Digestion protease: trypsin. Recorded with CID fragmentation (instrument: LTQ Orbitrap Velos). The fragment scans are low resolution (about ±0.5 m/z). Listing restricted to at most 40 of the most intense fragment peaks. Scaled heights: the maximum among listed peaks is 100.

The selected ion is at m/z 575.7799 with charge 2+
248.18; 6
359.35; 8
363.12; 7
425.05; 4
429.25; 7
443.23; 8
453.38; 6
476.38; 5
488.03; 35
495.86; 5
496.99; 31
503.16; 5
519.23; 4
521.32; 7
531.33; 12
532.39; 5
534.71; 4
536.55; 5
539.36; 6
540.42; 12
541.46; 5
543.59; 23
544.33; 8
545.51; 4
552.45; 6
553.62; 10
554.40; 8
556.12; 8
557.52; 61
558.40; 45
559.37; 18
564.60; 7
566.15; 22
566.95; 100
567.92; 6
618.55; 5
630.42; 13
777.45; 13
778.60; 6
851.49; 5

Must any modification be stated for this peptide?
Yes - oxidation on M5.

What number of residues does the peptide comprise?
11 amino acid residues.

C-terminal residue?
The residue is arginine (R).

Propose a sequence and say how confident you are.
ASSQM(ox)AAEALR, probability 99%

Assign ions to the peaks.
| m/z | ion |
|---|---|
| 359.35 | y(3)+ |
| 453.38 | y(8)++ |
| 488.03 | y(9)-H2O++ |
| 496.99 | y(9)++ |
| 503.16 | b(5)-H2O+ |
| 521.32 | b(5)+ |
| 531.33 | y(10)-H2O++ |
| 540.42 | y(10)++ |
| 559.37 | y(5)+ |
| 566.95 | p-H2O++ |
| 630.42 | y(6)+ |
| 777.45 | y(7)+ |
| 778.60 | y(7)+ 13C |

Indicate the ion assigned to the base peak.
mz=566.95; ion=p-H2O++; description=the whole peptide after loss of water

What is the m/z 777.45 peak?
m/z 777.45: y(7)+, the last 7 residues (MAAEALR), charge 1+.

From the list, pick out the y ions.
y3, y5, y6, y7, y8, y9 and y10.

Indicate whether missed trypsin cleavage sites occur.
It has none.